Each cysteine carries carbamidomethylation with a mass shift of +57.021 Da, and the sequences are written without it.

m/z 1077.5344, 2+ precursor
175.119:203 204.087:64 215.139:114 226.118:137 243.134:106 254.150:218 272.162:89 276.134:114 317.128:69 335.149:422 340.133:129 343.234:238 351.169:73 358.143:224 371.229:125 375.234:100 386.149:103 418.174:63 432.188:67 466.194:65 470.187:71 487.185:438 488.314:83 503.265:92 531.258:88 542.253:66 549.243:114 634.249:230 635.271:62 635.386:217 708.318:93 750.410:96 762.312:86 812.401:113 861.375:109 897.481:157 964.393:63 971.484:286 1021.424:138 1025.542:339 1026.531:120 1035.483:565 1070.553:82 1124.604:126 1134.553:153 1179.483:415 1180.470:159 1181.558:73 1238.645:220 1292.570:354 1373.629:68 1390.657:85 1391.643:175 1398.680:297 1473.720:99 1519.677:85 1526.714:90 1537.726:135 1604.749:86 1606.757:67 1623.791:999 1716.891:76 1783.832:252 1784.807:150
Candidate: LTGVCPQCNVQFDFLTVR [good]
Modifications: only the fixed ones
Molecular formula: C94H148N26O28S2
Calculated monoisotopic mass: 2153.0398 Da
Explained intensity: 44%
Backbone bonds with an ion: 15 of 17
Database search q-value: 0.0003
Neutral mass: 2153.054 Da
Residues the ladder does not order: L1-T2, T16-V17
Ions assigned: {"y1": 175.119, "b2": 215.139, "b3-H2O": 254.150, "b3": 272.162, "internal GVC": 317.128, "a4": 343.234, "b4": 371.229, "y3": 375.234, "internal CPQ": 386.149, "internal TGVC": 418.174, "y4": 488.314, "a5": 503.265, "b5": 531.258, "y5": 635.386, "y6": 750.410, "y13(2+)": 812.401, "y7": 897.481, "y8": 1025.542, "y9": 1124.604, "y10": 1238.645, "y11": 1398.680, "b13": 1519.677, "y12": 1526.714, "y13-NH3": 1606.757, "y13": 1623.791, "y14": 1783.832}

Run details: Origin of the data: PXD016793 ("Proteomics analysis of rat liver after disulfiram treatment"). The sample derives from Rattus norvegicus. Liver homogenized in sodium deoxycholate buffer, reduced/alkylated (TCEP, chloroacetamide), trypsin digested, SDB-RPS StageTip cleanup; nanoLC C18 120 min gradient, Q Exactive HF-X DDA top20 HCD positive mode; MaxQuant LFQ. Recorded for this sample: strain: Sprague-Dawley; material: liver; treatment: disulfiram; dose: 100 mg/kg body weight; medium: standard diet; time: 12 weeks. Proteins were cut into peptides with trypsin. Fragmentation used: HCD.